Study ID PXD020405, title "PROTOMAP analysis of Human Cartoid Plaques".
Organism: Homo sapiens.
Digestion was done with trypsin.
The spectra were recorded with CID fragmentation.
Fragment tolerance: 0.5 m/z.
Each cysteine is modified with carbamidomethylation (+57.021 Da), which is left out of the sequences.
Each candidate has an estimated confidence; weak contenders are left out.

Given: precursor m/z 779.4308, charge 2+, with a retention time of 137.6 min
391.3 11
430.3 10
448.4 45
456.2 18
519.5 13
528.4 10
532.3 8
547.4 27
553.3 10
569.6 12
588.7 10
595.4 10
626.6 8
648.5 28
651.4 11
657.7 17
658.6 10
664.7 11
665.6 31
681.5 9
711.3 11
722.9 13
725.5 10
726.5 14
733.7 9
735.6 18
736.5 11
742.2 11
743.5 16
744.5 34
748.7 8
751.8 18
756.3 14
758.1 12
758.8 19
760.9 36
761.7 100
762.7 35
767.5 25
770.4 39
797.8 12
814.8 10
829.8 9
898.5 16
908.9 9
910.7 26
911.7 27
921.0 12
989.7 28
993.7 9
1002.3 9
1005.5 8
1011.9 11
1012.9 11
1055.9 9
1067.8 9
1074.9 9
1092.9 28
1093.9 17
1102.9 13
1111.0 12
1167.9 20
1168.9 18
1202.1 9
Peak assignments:
* 761.7 = y7
* 448.4 = y4
* 770.4 = p-H2O(2+)
* 762.7 = y7 M+1
* 665.6 = y12(2+)
* 1092.9 = b10-H2O
* 648.5 = y6
* 989.7 = y9
* 547.4 = y5
* 910.7 = b8
* 1167.9 = b11
* 1168.9 = b11 M+1
* 1093.9 = b10-H2O M+1
* 1102.9 = y10
* 1111.0 = b10
* 569.6 = b5
* 391.3 = y3
* 430.3 = y4-H2O
* 993.7 = b9-H2O
Sequences that fit:
#1 DLQVIDLLTVGESR | 99%
Chemical formula: C67H116N18O24
Calculated monoisotopic mass: 1556.8410 Da
Mass error: +3.9 ppm
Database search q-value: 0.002
Protein's organism: Homo sapiens
Measured neutral mass: 1556.847 Da
Cleavage: one end was not made by the enzyme
Order taken from the database: D1-L2, Q3-V4, D6-L7, E12-R14